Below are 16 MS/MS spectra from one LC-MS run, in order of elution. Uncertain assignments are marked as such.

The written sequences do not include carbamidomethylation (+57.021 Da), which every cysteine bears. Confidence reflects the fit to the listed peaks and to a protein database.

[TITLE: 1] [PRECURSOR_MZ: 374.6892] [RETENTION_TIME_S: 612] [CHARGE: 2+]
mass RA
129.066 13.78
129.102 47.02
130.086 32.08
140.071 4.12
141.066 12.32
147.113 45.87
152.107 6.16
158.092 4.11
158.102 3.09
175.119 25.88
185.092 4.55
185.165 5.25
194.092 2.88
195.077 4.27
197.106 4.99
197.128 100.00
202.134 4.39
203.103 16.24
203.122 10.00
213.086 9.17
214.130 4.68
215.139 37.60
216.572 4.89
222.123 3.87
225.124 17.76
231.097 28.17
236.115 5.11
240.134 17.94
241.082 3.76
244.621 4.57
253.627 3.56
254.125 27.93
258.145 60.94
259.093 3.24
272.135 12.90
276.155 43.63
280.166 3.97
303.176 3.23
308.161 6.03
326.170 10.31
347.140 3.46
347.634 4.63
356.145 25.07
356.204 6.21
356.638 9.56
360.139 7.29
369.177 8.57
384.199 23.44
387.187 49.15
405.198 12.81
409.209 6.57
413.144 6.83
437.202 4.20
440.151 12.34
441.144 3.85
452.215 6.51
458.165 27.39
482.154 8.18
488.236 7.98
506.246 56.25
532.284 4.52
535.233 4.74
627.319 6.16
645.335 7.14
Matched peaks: nothing assigned
Possible identities: unknown

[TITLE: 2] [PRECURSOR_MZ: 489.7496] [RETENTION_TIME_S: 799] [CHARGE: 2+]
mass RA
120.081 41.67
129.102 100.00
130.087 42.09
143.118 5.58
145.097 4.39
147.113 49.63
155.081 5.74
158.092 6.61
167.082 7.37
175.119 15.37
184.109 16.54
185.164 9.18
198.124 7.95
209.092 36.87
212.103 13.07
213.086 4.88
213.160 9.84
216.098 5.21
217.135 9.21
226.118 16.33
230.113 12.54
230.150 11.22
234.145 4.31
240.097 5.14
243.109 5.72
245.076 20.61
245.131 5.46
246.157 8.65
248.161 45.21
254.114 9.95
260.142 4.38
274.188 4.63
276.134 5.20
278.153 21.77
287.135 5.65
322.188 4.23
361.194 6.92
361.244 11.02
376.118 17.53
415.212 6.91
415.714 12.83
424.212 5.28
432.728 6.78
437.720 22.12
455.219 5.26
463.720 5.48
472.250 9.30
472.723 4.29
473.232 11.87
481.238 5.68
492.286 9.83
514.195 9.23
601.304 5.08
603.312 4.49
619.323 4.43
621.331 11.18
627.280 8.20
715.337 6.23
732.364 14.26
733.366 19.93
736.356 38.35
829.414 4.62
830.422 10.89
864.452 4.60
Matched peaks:
y1	147.113
y2	248.161
y3	361.244
y4	492.286
y5	621.331
y6	736.356
y7	864.452
y7++	432.728
y1-H2O	129.102
y1-NH3	130.087
y2-H2O	230.150
y5-H2O	603.312
y7-NH3++	424.212
b2-NH3	226.118
p-NH3++	481.238
DEM internal	376.118
Possible identities:
  NKDEMLTK [99%]

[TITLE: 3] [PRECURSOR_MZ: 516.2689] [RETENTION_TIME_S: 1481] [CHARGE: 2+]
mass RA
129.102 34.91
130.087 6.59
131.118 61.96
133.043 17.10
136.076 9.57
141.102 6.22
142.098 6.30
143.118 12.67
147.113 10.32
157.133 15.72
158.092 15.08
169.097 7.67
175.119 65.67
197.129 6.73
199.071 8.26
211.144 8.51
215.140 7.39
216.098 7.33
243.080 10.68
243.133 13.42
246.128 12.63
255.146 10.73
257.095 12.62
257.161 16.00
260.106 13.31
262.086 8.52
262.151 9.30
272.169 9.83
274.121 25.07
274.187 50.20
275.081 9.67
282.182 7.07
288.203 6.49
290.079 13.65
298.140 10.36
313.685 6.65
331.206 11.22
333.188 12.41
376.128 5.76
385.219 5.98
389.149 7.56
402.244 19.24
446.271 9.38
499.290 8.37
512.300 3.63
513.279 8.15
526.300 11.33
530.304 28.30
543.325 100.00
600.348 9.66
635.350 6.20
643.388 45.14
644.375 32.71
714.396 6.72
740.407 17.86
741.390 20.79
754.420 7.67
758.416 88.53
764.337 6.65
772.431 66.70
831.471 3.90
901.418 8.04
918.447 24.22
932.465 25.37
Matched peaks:
y1	175.119
y2	262.151
y3	333.188
y4	446.271
y5	543.325
y5++	272.169
y6	644.375
y7	758.416
y8	918.447
b2	274.121
y1-NH3	158.092
y5-NH3	526.300
y6-H2O++	313.685
y7-H2O	740.407
y7-NH3	741.390
y8-NH3	901.418
a2	246.128
PL internal	211.144
NT internal	216.098
CN internal	275.081
PLA internal	282.182
CNT internal	376.128
immonium C(cam)	133.043
Possible identities:
  LCNTPLASR [99%]

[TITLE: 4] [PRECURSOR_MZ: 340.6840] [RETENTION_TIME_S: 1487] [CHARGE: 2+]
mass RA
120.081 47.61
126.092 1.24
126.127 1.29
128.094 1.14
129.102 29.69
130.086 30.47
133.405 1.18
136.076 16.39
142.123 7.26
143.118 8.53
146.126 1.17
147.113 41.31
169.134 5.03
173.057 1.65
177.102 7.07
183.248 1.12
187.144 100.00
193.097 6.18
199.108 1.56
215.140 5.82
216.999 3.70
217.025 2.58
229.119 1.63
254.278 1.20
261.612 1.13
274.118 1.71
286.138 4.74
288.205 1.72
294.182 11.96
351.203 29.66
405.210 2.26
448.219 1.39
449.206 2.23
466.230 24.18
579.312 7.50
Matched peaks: nothing assigned
Possible identities: unassigned

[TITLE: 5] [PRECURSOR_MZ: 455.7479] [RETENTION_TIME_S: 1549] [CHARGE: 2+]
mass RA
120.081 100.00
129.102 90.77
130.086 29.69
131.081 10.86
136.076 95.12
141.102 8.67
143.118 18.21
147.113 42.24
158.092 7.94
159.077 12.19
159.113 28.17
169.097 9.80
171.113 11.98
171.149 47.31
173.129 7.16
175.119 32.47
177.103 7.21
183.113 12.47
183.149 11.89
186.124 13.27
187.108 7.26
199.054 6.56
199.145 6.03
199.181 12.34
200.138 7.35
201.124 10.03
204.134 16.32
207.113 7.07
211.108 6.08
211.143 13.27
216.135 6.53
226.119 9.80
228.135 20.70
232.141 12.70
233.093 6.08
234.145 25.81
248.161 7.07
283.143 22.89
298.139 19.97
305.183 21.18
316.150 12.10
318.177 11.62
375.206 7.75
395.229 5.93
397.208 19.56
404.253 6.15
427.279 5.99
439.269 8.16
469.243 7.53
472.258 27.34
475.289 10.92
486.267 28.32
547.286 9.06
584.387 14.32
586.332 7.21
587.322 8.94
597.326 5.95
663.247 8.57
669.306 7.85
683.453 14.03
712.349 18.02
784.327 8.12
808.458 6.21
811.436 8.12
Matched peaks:
y1	147.113
y2	234.145
y3	397.208
y5	597.326
y6	712.349
b2	199.145
y1-H2O	129.102
y1-NH3	130.086
y2-H2O	216.135
a2	171.149
DSL-H2O internal	298.139
DSL internal	316.150
immonium Y	136.076
Possible identities:
  VVDSLYSK [80%]
  none of these [20%]

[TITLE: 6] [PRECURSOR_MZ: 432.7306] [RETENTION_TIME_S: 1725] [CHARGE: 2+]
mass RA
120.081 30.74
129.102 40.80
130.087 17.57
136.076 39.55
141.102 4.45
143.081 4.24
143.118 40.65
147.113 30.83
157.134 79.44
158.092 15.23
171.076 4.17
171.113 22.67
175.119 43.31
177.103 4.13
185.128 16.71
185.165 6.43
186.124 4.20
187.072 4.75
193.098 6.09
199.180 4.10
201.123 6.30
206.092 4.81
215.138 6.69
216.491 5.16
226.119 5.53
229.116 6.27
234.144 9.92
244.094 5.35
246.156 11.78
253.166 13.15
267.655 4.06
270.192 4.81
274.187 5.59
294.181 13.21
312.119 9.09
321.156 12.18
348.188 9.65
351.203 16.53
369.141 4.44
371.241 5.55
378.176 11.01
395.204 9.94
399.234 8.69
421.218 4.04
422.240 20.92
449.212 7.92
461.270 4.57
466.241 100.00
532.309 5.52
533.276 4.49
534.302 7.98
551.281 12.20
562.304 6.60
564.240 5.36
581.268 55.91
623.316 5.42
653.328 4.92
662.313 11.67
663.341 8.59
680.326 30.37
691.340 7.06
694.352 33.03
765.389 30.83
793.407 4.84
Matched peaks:
y1	175.119
y3	395.204
y4	466.241
y5	581.268
y6	694.352
y7	765.389
b2	171.113
y1-NH3	158.092
y2-NH3	321.156
y3-NH3	378.176
y4-NH3	449.212
y5-NH3	564.240
a2	143.118
AI-CO internal	157.134
AI internal	185.128
DA internal	187.072
ID-CO internal	201.123
ID internal	229.116
DAG internal	244.094
immonium Y	136.076
Possible identities:
  VAIDAGYR [95%]
Likely also present: LREYEAALNSK, charge 3, m/z 431.90; its peaks: y1 147.113, y2 234.144, b2 270.192, y3 348.188, b3 399.234, y4 461.270, y5 532.309, b5 691.340

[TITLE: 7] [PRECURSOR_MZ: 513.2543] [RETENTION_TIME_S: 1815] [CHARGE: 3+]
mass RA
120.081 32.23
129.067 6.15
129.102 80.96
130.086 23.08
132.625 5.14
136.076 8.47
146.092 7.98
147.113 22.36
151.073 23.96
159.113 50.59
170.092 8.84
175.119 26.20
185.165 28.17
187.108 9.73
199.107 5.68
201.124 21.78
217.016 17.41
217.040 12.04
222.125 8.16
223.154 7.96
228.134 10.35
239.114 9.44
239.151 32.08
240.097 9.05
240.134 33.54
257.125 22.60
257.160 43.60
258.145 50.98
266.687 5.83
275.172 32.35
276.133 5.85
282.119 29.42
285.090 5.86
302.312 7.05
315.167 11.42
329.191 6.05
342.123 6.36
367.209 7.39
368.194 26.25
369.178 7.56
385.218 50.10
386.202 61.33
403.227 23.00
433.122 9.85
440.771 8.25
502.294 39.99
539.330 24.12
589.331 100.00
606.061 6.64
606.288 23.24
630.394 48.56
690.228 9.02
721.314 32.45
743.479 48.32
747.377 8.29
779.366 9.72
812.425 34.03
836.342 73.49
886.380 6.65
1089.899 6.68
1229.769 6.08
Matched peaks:
y1	147.113
y2	275.172
y3	403.227
y4	502.294
y5	589.331
b2	257.160
b5	606.288
b6	721.314
b7	836.342
y1-H2O	129.102
y1-NH3	130.086
y2-NH3	258.145
y3-H2O	385.218
y3-NH3	386.202
b2-H2O	239.151
b2-NH3	240.134
b2-H2O++	120.081
SV-CO internal	159.113
SV internal	187.108
LS internal	201.124
VQ internal	228.134
QQ internal	257.125
QF internal	276.133
SVQ internal	315.167
SDDD internal	433.122
Possible identities:
  KQFSDDDLSVQQK [99%]

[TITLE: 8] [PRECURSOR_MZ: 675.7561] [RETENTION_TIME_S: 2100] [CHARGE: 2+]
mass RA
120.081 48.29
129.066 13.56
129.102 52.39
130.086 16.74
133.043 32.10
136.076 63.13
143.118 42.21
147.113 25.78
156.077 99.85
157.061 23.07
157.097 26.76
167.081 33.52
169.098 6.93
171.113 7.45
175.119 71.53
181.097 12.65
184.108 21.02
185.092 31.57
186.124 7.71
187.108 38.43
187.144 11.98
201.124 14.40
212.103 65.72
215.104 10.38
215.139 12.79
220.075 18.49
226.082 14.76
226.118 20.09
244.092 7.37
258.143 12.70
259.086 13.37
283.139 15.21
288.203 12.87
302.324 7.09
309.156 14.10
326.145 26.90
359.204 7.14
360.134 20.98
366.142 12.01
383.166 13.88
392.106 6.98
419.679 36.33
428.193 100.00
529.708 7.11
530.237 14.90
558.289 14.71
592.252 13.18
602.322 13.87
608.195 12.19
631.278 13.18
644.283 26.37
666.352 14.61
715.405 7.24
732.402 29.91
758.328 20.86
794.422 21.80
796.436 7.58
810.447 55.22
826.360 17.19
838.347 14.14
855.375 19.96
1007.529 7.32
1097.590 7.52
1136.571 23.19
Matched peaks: nothing assigned
Possible identities: none found

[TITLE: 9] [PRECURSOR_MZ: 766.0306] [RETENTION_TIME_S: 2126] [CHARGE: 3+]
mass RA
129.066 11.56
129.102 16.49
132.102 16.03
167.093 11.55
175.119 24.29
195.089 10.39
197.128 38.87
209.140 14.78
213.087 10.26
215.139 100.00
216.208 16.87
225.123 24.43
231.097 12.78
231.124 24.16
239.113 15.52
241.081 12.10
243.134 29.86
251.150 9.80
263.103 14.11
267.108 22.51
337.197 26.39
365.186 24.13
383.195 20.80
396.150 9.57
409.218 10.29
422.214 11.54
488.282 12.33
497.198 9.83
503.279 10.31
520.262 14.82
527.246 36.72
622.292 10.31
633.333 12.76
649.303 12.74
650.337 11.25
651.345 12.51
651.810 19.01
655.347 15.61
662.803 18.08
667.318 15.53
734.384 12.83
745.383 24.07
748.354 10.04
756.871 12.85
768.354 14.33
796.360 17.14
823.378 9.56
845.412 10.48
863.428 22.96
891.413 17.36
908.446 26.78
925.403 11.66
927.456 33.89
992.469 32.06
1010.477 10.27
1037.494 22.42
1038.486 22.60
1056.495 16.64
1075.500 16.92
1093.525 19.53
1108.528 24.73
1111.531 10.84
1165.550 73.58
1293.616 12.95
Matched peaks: nothing assigned
Possible identities: not identified
A peptide near this m/z would explain some peaks: IGGHGAEYGAEALER, charge 2, m/z 765.37; its peaks: y1 175.119, b5 422.214, y4 488.282, b7 622.292, y7 745.383, y8 908.446, y9 1037.494, y10 1108.528, y11 1165.550

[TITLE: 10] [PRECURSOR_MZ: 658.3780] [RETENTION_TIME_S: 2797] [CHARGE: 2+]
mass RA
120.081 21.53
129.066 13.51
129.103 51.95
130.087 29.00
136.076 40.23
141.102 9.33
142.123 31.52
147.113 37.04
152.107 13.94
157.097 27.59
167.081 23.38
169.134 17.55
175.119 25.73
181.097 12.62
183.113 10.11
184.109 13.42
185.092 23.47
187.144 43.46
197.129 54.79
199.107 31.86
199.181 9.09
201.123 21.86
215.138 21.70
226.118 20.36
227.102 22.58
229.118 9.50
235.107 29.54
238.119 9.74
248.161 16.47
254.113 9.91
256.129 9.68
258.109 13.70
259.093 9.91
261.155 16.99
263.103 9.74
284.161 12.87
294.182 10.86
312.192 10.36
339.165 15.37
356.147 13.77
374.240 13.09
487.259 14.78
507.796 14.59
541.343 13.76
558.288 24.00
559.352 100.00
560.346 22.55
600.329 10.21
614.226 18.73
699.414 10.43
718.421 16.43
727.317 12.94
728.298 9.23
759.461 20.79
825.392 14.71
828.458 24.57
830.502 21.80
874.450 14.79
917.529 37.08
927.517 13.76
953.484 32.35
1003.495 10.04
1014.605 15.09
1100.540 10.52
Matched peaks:
y1	147.113
y2	248.161
y5	559.352
y7	759.461
y8	830.502
y9	917.529
y10++	507.796
b2	215.138
y1-H2O	129.103
y1-NH3	130.087
y5-H2O	541.343
b2-H2O	197.129
b3-H2O	284.161
a2	187.144
PSA-H2O internal	238.119
PSA internal	256.129
PTL-H2O internal	294.182
PTL internal	312.192
Possible identities:
  LTSPSATVPTLTK [99%]

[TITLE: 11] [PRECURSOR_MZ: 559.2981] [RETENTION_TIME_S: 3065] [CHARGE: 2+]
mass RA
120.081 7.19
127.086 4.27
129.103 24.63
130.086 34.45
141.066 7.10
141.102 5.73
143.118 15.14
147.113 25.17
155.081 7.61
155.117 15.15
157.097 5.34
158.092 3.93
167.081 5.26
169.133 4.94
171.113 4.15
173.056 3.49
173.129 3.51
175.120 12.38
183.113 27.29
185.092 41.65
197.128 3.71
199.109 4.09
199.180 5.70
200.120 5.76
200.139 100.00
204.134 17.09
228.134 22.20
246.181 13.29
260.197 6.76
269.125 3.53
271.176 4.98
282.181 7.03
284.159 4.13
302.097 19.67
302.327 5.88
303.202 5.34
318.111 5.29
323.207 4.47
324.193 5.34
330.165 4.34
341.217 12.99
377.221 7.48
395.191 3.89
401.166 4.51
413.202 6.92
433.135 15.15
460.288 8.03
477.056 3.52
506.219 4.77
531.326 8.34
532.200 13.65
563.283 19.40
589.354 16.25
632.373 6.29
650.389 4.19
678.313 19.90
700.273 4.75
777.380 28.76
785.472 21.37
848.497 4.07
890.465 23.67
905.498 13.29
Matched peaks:
y1	147.113
y2	246.181
y3	377.221
y5	563.283
y6	678.313
y7	777.380
y8	890.465
b2	228.134
b3	341.217
y1-H2O	129.103
y1-NH3	130.086
b3-H2O	323.207
b3-NH3	324.193
a2	200.139
DG internal	173.056
DGE internal	302.097
GEM internal	318.111
VDGE internal	401.166
DGEM internal	433.135
Possible identities:
  NLLVDGEMVK [99%]
Likely also present: LDSHSCLEVTAATLR, charge 3, m/z 558.28; its peaks: y1 175.120, y4 460.288, y5 531.326, y6 632.373, b6 700.273

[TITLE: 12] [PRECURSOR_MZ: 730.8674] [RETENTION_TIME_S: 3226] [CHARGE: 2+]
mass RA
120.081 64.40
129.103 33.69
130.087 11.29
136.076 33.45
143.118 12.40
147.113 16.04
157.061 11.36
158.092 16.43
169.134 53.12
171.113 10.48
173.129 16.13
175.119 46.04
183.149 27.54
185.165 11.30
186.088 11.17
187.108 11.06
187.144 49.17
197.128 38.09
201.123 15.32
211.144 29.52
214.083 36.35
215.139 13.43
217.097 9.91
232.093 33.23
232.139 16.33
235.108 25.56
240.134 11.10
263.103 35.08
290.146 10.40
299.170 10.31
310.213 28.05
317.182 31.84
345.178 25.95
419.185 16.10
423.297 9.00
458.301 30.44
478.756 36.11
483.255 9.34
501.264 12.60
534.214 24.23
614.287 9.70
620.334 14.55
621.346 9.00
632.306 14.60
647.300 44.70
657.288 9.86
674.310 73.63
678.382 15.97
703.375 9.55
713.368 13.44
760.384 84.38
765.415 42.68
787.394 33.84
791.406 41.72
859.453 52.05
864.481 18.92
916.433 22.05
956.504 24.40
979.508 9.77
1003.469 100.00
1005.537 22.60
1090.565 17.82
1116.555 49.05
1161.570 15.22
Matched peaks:
y1	175.119
y2	232.139
y6	674.310
y7	787.394
y8	916.433
y9	1003.469
y10	1116.555
b3	232.093
b4	345.178
y1-NH3	158.092
y6-NH3	657.288
b2-H2O	157.061
b3-H2O	214.083
a4	317.182
Possible identities:
  SSGLISELPSEEGR [99%]

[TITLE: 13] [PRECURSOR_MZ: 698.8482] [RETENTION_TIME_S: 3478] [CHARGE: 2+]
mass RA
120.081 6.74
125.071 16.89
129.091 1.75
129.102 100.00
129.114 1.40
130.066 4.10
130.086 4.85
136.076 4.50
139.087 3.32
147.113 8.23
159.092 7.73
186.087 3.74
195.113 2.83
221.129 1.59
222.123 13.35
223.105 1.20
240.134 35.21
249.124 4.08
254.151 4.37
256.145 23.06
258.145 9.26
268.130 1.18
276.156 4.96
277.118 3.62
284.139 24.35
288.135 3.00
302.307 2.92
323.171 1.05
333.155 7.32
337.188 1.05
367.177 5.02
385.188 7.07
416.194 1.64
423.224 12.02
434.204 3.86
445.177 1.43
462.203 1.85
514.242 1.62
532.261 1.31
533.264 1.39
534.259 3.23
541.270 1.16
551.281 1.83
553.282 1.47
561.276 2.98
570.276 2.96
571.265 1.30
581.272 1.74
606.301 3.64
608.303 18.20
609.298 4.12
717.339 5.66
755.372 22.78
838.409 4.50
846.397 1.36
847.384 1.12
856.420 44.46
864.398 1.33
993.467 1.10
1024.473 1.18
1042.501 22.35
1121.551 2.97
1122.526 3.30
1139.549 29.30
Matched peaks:
y1	147.113
y2	276.156
y3	423.224
y4	551.281
y5	608.303
y6	755.372
y7	856.420
y8	1042.501
y9	1139.549
y9++	570.276
b2	258.145
b9	1121.551
b9++	561.276
y1-H2O	129.102
y1-NH3	130.086
y4-NH3	534.259
y7-H2O	838.409
y9-NH3	1122.526
b2-H2O	240.134
b3-H2O	337.188
GQ internal	186.087
TF-CO internal	221.129
TF internal	249.124
PW-CO internal	256.145
FE internal	277.118
PW internal	284.139
WT internal	288.135
FGQ internal	333.155
PWT-H2O internal	367.177
PWT internal	385.188
TFGQ internal	434.204
PWTFGQ internal	717.339
immonium F	120.081
immonium W	159.092
Possible identities:
  EKPWTFGQFEK [99%]

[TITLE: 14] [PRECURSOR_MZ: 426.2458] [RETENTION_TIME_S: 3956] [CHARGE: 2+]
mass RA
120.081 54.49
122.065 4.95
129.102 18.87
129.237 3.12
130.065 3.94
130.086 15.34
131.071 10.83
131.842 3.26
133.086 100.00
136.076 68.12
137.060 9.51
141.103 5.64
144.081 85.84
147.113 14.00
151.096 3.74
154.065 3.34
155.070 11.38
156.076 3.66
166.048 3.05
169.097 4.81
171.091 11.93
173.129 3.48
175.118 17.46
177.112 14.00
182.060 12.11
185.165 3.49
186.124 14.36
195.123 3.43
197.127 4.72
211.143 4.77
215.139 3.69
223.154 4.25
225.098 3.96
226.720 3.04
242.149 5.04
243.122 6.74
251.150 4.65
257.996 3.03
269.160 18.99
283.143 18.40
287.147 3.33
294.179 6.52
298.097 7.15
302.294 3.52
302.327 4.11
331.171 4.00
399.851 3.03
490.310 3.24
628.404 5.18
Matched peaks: nothing assigned
Possible identities: no confident match

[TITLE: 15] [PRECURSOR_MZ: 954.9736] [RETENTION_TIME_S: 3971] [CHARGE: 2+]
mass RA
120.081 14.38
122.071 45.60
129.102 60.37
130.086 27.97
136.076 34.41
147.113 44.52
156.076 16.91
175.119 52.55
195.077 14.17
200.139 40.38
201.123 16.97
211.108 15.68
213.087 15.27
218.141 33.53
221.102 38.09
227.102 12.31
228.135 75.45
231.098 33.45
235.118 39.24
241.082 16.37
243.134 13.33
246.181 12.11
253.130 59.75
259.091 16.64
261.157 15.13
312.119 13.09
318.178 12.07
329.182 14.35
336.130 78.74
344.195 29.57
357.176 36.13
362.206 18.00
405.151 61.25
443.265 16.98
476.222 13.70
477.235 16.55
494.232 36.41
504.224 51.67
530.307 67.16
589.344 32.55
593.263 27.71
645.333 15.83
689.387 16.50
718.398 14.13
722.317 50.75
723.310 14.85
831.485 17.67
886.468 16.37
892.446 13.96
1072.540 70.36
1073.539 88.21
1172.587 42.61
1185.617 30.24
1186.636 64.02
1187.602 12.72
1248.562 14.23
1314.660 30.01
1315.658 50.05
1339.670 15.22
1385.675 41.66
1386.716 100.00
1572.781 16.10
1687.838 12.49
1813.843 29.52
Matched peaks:
y1	175.119
y4	530.307
y5	645.333
y7	886.468
y9	1072.540
y10	1185.617
y11	1314.660
y12	1385.675
y9 isotope	1073.539
Possible identities:
  HADTVAELGEQIDNLQR [95%]

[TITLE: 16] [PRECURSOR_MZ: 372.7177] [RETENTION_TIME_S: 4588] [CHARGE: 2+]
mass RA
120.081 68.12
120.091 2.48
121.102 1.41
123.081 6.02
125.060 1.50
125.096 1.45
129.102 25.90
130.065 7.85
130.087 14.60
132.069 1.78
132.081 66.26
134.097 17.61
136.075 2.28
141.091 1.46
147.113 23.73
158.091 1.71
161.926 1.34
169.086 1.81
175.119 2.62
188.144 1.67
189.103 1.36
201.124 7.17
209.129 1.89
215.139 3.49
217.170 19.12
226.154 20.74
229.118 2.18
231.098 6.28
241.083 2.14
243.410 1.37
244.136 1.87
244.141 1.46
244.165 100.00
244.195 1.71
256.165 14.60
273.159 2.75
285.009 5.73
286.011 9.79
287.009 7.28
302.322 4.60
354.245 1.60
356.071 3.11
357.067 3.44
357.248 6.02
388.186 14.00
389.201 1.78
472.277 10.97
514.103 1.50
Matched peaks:
y1	147.113
y2	244.165
y3	357.248
y4	472.277
b3	273.159
b4	388.186
y1-H2O	129.102
y1-NH3	130.087
y2-H2O	226.154
Possible identities:
  GSKDLPK [55%]
  none of these [45%]

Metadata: The analysed material came from Mus musculus. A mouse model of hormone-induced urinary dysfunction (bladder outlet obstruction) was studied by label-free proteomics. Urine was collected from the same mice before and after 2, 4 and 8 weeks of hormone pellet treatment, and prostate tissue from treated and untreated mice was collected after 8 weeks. Sample conditions: material: prostate; treatment: untreated; time: 8 weeks. The digest was prepared with trypsin. The instrument was Q Exactive, and the fragmentation method was HCD.